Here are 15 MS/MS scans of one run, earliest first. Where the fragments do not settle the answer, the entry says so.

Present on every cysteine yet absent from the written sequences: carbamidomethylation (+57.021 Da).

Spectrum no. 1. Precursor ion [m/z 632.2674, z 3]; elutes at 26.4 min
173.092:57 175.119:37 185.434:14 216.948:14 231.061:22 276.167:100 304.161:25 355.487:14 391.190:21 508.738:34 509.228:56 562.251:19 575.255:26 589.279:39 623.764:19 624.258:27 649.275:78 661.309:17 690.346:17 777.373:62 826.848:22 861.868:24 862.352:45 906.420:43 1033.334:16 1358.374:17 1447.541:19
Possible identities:
1. TAAEDDDTRDDIADDTR, strong
Peak labels:
173.092 57 b2+
175.119 37 y1+
185.434 14 ?
216.948 14 ?
231.061 22 ?
276.167 100 y2+
304.161 25 ?
355.487 14 ?
391.190 21 y3+
508.738 34 ?
509.228 56 ?
562.251 19 ?
575.255 26 ?
589.279 39 y10++
623.764 19 ?
624.258 27 ?
649.275 78 ?
661.309 17 ?
690.346 17 y6+
777.373 62 ?
826.848 22 ?
861.868 24 y15++
862.352 45 ?
906.420 43 ?
1033.334 16 ?
1358.374 17 ?
1447.541 19 ?

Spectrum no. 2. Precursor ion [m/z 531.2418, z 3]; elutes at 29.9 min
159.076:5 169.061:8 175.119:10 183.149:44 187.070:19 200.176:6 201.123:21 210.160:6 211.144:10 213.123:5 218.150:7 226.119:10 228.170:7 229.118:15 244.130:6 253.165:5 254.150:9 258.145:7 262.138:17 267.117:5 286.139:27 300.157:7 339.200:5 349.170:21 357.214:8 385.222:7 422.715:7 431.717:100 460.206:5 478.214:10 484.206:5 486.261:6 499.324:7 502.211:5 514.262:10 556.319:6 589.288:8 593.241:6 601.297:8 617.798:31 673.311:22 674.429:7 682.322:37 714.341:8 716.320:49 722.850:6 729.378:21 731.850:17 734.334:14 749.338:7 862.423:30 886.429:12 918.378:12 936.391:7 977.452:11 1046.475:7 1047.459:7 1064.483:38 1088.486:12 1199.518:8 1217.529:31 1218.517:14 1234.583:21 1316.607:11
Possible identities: none found

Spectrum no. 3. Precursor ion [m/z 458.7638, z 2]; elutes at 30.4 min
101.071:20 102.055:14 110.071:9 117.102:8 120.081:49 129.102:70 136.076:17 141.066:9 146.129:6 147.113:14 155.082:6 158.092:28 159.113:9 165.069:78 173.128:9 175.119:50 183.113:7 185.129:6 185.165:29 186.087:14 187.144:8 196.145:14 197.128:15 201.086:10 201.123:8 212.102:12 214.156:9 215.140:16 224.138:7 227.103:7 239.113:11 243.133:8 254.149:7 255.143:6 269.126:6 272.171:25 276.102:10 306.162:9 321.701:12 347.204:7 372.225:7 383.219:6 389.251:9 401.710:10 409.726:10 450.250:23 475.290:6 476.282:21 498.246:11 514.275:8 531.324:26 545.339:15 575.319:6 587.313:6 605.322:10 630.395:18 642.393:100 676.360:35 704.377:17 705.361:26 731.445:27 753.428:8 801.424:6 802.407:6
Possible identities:
1. NATVALATR, moderate
Peak labels:
101.071 20 ?
102.055 14 ?
110.071 9 ?
117.102 8 ?
120.081 49 ?
129.102 70 ?
136.076 17 ?
141.066 9 ?
146.129 6 ?
147.113 14 ?
155.082 6 ?
158.092 28 a2+
159.113 9 ?
165.069 78 ?
173.128 9 ?
175.119 50 y1+
183.113 7 ?
185.129 6 ?
185.165 29 ?
186.087 14 b2+
187.144 8 ?
196.145 14 ?
197.128 15 ?
201.086 10 ?
201.123 8 ?
212.102 12 ?
214.156 9 ?
215.140 16 ?
224.138 7 ?
227.103 7 ?
239.113 11 ?
243.133 8 ?
254.149 7 ?
255.143 6 ?
269.126 6 b3-H2O+
272.171 25 ?
276.102 10 ?
306.162 9 ?
321.701 12 ?
347.204 7 y3+
372.225 7 ?
383.219 6 ?
389.251 9 ?
401.710 10 ?
409.726 10 ?
450.250 23 parent-NH3++
475.290 6 ?
476.282 21 ?
498.246 11 ?
514.275 8 ?
531.324 26 y5+
545.339 15 ?
575.319 6 ?
587.313 6 ?
605.322 10 ?
630.395 18 y6+
642.393 100 ?
676.360 35 ?
704.377 17 ?
705.361 26 ?
731.445 27 y7+
753.428 8 ?
801.424 6 ?
802.407 6 ?

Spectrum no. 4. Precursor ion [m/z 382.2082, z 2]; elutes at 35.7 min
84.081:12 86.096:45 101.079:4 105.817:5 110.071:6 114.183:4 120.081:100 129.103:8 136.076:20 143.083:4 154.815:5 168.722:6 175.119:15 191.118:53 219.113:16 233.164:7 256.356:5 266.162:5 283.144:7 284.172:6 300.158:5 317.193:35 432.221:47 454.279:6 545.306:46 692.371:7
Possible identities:
1. AFIDAAR, strong
Peak labels:
84.081 12 ?
86.096 45 immonium L/I
101.079 4 ?
105.817 5 ?
110.071 6 ?
114.183 4 ?
120.081 100 immonium F
129.103 8 ?
136.076 20 ?
143.083 4 internal-AA
154.815 5 ?
168.722 6 ?
175.119 15 y1+
191.118 53 a2+
219.113 16 b2+
233.164 7 ?
256.356 5 ?
266.162 5 ?
283.144 7 ?
284.172 6 ?
300.158 5 ?
317.193 35 y3+
432.221 47 y4+
454.279 6 ?
545.306 46 y5+
692.371 7 y6+

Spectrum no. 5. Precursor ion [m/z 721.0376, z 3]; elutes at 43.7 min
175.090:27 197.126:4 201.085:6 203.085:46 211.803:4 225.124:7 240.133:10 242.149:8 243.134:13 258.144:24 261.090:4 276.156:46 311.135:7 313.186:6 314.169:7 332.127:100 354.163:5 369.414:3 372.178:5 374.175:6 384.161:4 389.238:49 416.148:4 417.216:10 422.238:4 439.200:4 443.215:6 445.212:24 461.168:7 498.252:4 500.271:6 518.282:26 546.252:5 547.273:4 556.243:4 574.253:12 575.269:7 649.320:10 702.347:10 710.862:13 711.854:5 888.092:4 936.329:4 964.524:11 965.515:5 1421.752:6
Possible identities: unidentified

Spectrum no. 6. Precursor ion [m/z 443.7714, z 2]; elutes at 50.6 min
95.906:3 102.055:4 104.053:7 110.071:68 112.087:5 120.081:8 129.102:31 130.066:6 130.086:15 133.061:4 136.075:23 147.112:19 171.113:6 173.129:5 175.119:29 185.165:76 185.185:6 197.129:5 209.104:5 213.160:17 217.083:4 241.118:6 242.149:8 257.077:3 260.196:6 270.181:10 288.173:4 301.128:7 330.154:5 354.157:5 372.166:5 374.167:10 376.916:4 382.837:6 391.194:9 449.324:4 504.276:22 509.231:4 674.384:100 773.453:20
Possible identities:
1. IVGIISER, strong
Peak labels:
95.906 3 ?
102.055 4 immonium E
104.053 7 ?
110.071 68 ?
112.087 5 immonium R-NH3
120.081 8 ?
129.102 31 ?
130.066 6 ?
130.086 15 ?
133.061 4 ?
136.075 23 ?
147.112 19 ?
171.113 6 internal-GI
173.129 5 ?
175.119 29 y1+
185.165 76 a2+
185.185 6 ?
197.129 5 ?
209.104 5 ?
213.160 17 b2+
217.083 4 internal-SE
241.118 6 ?
242.149 8 ?
257.077 3 ?
260.196 6 ?
270.181 10 b3+
288.173 4 ?
301.128 7 ?
330.154 5 ?
354.157 5 ?
372.166 5 ?
374.167 10 y3-NH3+
376.916 4 ?
382.837 6 ?
391.194 9 y3+
449.324 4 ?
504.276 22 y4+
509.231 4 ?
674.384 100 y6+
773.453 20 y7+

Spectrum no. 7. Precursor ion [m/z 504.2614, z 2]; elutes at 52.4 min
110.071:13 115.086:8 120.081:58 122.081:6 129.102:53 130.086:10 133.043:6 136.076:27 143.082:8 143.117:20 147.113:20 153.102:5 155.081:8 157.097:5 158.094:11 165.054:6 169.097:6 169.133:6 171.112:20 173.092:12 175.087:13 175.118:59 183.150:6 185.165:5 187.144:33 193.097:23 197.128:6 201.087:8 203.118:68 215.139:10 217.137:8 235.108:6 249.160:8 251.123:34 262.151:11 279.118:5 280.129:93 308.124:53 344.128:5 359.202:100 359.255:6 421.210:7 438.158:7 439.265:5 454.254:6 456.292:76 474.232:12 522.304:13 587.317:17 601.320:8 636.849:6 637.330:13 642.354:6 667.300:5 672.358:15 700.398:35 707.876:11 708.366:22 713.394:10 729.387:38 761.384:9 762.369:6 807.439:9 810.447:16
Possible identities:
1. EAVADYLAR, strong
Peak labels:
110.071 13 ?
115.086 8 ?
120.081 58 ?
122.081 6 ?
129.102 53 ?
130.086 10 ?
133.043 6 ?
136.076 27 immonium Y
143.082 8 ?
143.117 20 ?
147.113 20 ?
153.102 5 ?
155.081 8 ?
157.097 5 ?
158.094 11 y1-NH3+
165.054 6 ?
169.097 6 ?
169.133 6 ?
171.112 20 ?
173.092 12 a2+
175.087 13 ?
175.118 59 y1+
183.150 6 ?
185.165 5 ?
187.144 33 ?
193.097 23 ?
197.128 6 ?
201.087 8 b2+
203.118 68 ?
215.139 10 ?
217.137 8 ?
235.108 6 ?
249.160 8 ?
251.123 34 ?
262.151 11 ?
279.118 5 ?
280.129 93 ?
308.124 53 ?
344.128 5 ?
359.202 100 ?
359.255 6 ?
421.210 7 ?
438.158 7 ?
439.265 5 ?
454.254 6 ?
456.292 76 ?
474.232 12 ?
522.304 13 y4+
587.317 17 ?
601.320 8 ?
636.849 6 ?
637.330 13 y5+
642.354 6 ?
667.300 5 ?
672.358 15 ?
700.398 35 ?
707.876 11 ?
708.366 22 y6+
713.394 10 ?
729.387 38 ?
761.384 9 ?
762.369 6 b7+
807.439 9 y7+
810.447 16 ?

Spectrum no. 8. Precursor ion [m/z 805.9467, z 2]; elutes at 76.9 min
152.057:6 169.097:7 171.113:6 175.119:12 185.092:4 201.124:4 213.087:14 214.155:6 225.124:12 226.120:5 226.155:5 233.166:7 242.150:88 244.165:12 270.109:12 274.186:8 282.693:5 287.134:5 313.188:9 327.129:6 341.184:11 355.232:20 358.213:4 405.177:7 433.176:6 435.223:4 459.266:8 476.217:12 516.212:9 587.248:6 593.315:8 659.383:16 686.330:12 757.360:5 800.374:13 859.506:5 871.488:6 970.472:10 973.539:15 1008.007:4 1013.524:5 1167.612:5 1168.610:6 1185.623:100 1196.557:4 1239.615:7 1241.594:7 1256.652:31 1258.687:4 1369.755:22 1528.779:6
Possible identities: no peptide assigned

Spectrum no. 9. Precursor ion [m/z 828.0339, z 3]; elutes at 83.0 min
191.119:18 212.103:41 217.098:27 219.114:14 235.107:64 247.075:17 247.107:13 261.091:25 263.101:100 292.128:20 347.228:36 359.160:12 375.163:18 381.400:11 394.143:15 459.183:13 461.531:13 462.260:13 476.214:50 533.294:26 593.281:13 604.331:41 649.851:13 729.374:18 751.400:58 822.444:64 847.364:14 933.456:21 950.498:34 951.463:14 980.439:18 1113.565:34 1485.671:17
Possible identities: not identified

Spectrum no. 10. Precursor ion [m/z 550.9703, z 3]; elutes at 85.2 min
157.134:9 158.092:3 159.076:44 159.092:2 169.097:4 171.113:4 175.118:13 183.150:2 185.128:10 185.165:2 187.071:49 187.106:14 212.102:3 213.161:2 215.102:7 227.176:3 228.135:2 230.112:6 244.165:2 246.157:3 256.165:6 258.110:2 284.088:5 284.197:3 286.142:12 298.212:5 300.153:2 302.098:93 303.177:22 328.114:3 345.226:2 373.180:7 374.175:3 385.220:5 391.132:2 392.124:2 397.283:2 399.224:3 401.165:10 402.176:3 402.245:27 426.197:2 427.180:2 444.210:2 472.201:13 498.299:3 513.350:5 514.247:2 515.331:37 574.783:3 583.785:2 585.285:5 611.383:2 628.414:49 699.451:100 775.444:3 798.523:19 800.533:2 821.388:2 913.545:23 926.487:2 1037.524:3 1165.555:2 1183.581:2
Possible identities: no reliable match

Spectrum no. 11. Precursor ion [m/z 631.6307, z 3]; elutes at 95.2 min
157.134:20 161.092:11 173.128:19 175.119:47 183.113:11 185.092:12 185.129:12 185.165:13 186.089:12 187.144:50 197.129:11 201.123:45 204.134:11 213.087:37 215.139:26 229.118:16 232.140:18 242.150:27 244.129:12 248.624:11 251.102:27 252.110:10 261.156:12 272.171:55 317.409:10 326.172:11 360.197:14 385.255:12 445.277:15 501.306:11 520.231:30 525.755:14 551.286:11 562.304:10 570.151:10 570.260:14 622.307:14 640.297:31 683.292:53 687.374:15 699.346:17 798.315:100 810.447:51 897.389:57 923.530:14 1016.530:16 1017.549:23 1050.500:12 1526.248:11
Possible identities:
1. AATPDLAQDIVDYCQGR, very strong
Peak labels:
157.134 20 ?
161.092 11 ?
173.128 19 ?
175.119 47 y1+
183.113 11 ?
185.092 12 ?
185.129 12 ?
185.165 13 ?
186.089 12 ?
187.144 50 ?
197.129 11 ?
201.123 45 ?
204.134 11 ?
213.087 37 ?
215.139 26 ?
229.118 16 ?
232.140 18 y2+
242.150 27 ?
244.129 12 b3+
248.624 11 ?
251.102 27 ?
252.110 10 ?
261.156 12 ?
272.171 55 ?
317.409 10 ?
326.172 11 internal-PDL
360.197 14 y3+
385.255 12 ?
445.277 15 ?
501.306 11 ?
520.231 30 y4+
525.755 14 ?
551.286 11 b6-H2O+
562.304 10 ?
570.151 10 ?
570.260 14 ?
622.307 14 ?
640.297 31 internal-PDLAQD
683.292 53 y5+
687.374 15 ?
699.346 17 ?
798.315 100 y6+
810.447 51 ?
897.389 57 y7+
923.530 14 ?
1016.530 16 ?
1017.549 23 ?
1050.500 12 ?
1526.248 11 ?

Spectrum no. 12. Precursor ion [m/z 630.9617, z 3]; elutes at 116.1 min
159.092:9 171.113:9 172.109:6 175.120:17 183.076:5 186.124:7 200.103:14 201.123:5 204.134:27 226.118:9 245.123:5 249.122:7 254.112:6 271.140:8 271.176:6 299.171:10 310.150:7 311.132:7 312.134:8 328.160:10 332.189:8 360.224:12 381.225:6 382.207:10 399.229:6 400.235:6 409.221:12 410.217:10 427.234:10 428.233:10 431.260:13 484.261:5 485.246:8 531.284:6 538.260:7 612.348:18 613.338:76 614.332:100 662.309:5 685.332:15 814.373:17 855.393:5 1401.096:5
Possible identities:
1. AVAQAFDCTIEFEFSR, strong
Peak labels:
159.092 9 ?
171.113 9 b2+
172.109 6 ?
175.120 17 y1+
183.076 5 ?
186.124 7 ?
200.103 14 ?
201.123 5 ?
204.134 27 ?
226.118 9 ?
245.123 5 y2-NH3+
249.122 7 ?
254.112 6 ?
271.140 8 ?
271.176 6 ?
299.171 10 ?
310.150 7 ?
311.132 7 ?
312.134 8 ?
328.160 10 ?
332.189 8 ?
360.224 12 ?
381.225 6 ?
382.207 10 ?
399.229 6 ?
400.235 6 ?
409.221 12 y3+
410.217 10 ?
427.234 10 ?
428.233 10 ?
431.260 13 ?
484.261 5 ?
485.246 8 ?
531.284 6 ?
538.260 7 y4+
612.348 18 ?
613.338 76 ?
614.332 100 ?
662.309 5 ?
685.332 15 y5+
814.373 17 y6+
855.393 5 ?
1401.096 5 ?

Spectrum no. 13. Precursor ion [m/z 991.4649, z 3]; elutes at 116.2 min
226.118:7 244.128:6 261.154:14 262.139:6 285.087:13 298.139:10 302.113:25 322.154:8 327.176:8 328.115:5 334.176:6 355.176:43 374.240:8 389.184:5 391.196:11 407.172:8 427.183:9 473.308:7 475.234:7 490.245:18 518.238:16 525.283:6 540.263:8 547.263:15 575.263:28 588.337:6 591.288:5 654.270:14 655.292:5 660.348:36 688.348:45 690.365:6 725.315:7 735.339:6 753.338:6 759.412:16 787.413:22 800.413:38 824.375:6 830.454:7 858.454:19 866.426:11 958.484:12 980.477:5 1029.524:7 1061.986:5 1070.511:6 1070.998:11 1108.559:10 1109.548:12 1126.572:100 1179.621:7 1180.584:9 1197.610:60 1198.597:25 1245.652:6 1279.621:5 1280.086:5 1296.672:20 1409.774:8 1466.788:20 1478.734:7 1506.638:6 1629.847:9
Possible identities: no reliable match

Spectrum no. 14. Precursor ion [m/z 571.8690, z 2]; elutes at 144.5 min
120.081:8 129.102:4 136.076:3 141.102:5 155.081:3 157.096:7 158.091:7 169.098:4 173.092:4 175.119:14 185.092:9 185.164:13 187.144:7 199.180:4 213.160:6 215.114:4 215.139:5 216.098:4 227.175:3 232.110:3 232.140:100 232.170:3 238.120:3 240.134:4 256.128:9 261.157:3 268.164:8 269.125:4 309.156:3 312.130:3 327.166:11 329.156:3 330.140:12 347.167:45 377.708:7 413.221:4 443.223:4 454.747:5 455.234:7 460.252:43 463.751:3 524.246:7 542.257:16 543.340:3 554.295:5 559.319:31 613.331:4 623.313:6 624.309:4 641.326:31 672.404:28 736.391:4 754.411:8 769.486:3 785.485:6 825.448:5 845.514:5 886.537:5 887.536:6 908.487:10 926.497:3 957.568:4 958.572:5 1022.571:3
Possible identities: none found

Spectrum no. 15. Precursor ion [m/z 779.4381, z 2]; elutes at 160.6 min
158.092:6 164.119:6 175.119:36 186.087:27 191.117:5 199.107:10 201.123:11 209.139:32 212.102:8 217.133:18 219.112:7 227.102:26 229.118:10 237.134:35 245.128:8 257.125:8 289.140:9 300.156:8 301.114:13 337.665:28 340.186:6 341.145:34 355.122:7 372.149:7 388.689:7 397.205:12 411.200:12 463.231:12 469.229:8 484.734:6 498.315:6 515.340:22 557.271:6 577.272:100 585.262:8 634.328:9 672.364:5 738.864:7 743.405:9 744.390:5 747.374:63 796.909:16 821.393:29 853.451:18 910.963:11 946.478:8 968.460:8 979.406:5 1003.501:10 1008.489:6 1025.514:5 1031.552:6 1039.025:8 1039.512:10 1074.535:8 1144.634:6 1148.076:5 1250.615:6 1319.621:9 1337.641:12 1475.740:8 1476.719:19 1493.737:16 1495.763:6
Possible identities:
1. GIGSVLMLAALDELR, weak
Peak labels:
158.092 6 y1-NH3+
164.119 6 ?
175.119 36 y1+
186.087 27 ?
191.117 5 ?
199.107 10 ?
201.123 11 ?
209.139 32 ?
212.102 8 ?
217.133 18 ?
219.112 7 ?
227.102 26 ?
229.118 10 ?
237.134 35 ?
245.128 8 ?
257.125 8 ?
289.140 9 ?
300.156 8 ?
301.114 13 ?
337.665 28 ?
340.186 6 ?
341.145 34 ?
355.122 7 ?
372.149 7 ?
388.689 7 ?
397.205 12 ?
411.200 12 ?
463.231 12 ?
469.229 8 ?
484.734 6 ?
498.315 6 ?
515.340 22 ?
557.271 6 ?
577.272 100 ?
585.262 8 ?
634.328 9 ?
672.364 5 ?
738.864 7 ?
743.405 9 ?
744.390 5 ?
747.374 63 ?
796.909 16 ?
821.393 29 ?
853.451 18 ?
910.963 11 ?
946.478 8 ?
968.460 8 ?
979.406 5 ?
1003.501 10 ?
1008.489 6 ?
1025.514 5 ?
1031.552 6 y9+
1039.025 8 ?
1039.512 10 ?
1074.535 8 ?
1144.634 6 y10+
1148.076 5 ?
1250.615 6 ?
1319.621 9 ?
1337.641 12 ?
1475.740 8 ?
1476.719 19 ?
1493.737 16 ?
1495.763 6 ?
Looks chimeric with: HVPENPFFAANADIVPELETYMDALRR, charge 4, m/z 779.64; its peaks: b2+ 237.134, b4+ 463.231, y4+ 515.340, b5+ 577.272, b7+ 821.393, b8+ 968.460, y8+ 1025.514, y12+ 1493.737

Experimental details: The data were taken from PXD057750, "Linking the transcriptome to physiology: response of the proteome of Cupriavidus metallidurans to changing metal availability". Sampled organism(s): Cupriavidus metallidurans CH34. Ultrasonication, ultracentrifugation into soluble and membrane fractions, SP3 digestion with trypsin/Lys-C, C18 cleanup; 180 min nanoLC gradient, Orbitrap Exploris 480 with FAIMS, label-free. Conditions of this sample: medium: Tris-buffered mineral salt medium with sodium gluconate. The peptides result from digestion with trypsin. Run on Orbitrap Exploris 480, fragmented with HCD.